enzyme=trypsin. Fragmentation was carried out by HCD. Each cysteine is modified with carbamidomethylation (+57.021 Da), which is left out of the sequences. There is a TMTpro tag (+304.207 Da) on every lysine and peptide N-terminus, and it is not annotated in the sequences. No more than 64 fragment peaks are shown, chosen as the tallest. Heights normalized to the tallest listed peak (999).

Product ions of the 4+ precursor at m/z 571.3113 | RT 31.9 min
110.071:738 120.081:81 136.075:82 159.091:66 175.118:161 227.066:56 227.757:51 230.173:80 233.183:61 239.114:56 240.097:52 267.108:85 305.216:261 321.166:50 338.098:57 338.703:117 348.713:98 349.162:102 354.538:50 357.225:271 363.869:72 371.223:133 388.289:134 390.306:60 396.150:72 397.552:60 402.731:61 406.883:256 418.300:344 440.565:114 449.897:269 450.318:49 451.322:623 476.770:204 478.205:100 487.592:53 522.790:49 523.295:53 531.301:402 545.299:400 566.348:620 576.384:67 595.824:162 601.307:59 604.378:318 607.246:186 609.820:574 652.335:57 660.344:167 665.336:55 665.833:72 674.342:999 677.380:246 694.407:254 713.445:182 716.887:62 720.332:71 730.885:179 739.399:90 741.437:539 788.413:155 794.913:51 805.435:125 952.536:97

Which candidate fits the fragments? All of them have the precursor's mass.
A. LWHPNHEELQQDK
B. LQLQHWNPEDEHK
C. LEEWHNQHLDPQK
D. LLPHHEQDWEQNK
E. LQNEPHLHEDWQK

Result: A, LWHPNHEELQQDK.

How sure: firm, 99%
Fragment ions: 451.32 y1 +K, 566.35 y2 +D, 694.41 y3 +Q, 418.30 b1 +L, 604.38 b2 +W, 741.44 b3 +H, 371.22 b3^2, 952.54 b5 +PN, 476.77 b5^2, 545.30 b6^2 +H, 363.87 b6^3, 609.82 b7^2 +E, 406.88 b7^3, 674.34 b8^2 +E, 449.90 b8^3, 730.89 b9^2 +L, 487.59 b9^3, 794.91 b10^2 +Q, 677.38 y3-NH3, 338.70 y3-H2O^2, 805.44 y4-NH3, 402.73 y4-H2O^2, 601.31 b7-NH3^2, 665.34 b8-H2O^2, 665.83 b8-NH3^2, 390.31 a1, 576.38 a2, 713.45 a3, 239.11 HE-CO internal, 267.11 HE internal, 349.16 HPN internal, 396.15 HEE internal, 478.21 PNHE internal, 607.25 PNHEE internal, 720.33 PNHEEL internal, 110.07 imm. H, 159.09 imm. W, 305.22 cleaved tag